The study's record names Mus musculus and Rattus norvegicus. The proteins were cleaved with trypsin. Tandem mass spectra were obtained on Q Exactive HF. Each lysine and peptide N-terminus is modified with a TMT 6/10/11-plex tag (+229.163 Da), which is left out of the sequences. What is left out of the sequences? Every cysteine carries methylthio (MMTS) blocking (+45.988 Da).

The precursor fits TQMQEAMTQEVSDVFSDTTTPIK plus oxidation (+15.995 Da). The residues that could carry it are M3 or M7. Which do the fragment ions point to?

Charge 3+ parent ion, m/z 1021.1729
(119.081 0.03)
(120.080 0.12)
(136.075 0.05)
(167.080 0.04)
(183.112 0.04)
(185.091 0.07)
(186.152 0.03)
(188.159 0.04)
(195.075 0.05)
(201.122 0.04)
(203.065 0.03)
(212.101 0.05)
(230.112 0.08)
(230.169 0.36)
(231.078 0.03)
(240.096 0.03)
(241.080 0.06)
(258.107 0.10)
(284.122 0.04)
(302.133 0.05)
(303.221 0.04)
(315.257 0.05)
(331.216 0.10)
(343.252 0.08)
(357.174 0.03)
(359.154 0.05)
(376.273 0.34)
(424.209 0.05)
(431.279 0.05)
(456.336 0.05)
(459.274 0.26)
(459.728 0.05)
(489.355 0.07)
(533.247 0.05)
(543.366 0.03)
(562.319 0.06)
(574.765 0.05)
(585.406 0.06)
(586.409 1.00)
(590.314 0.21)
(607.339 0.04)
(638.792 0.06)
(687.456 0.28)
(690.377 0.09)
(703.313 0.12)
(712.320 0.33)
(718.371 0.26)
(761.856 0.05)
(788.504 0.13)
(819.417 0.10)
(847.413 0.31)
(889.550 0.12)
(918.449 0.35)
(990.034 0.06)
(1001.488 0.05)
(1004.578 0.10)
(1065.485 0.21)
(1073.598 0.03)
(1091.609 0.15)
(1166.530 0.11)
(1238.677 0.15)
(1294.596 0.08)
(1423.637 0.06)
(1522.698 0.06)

The ions b3 at 590.314, b5 at 847.413 and b6 at 918.449 fit M7 and not M3. Result: site M7, TQMQEAM[+15.9949]TQEVSDVFSDTTTPIK.

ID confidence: 0.99
Fragment annotation: 120.08 [imm(F)], 203.07 [internal SD], 212.10 [internal TQ-H2O], 230.11 [internal TQ], 230.17 [intact tag], 240.10 [internal QE-H2O], 258.11 [internal QE], 284.12 [internal VSD-H2O], 302.13 [internal VSD], 303.22 [a1], 331.22 [b1], 357.17 [internal QEV], 359.15 [internal TQE], 376.27 [y1], 431.28 [a2], 459.27 [b2], 489.36 [y2], 562.32 [a3], 586.41 [y3], 590.31 [b3], 687.46 [y4], 690.38 [a4], 718.37 [b4], 788.50 [y5], 819.42 [a5], 847.41 [b5], 889.55 [y6], 918.45 [b6], 1001.49 [b7-CH4SO], 1004.58 [y7], 1065.49 [b7], 1073.60 [y8-H2O], 1091.61 [y8], 1166.53 [b8], 1238.68 [y9], 1294.60 [b9], 1423.64 [b10], 1522.70 [b11]